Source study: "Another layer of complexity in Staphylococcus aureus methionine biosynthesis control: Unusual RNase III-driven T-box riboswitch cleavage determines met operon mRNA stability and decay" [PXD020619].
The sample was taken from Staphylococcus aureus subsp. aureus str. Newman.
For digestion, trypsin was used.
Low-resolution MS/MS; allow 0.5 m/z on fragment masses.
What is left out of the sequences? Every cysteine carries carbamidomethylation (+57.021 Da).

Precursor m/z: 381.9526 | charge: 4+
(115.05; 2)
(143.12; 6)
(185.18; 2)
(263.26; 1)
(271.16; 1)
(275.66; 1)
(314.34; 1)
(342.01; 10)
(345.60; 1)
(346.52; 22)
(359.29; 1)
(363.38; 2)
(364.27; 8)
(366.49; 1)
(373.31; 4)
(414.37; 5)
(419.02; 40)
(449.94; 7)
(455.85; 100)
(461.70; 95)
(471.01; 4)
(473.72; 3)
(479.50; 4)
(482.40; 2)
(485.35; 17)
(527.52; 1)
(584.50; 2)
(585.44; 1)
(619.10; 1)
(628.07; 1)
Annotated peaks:
y12-H2O^3+	455.85
b9^2+ or y12^3+	461.70
y13^3+	485.35
b2	143.12
y7^2+	414.37
y8^2+	471.01
Shortlist:
1. AAQSNLIHSNKADR - secure
Precursor mass error: +0.6 ppm; Intensity explained: 65%; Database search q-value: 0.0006; Protein match: Small ribosomal subunit protein bS20 (rpsT, A6QHC8); Protein positions: 60-73; Observed mass: 1523.781 Da; Stretches of unproven order: Q3-L6, H8-R14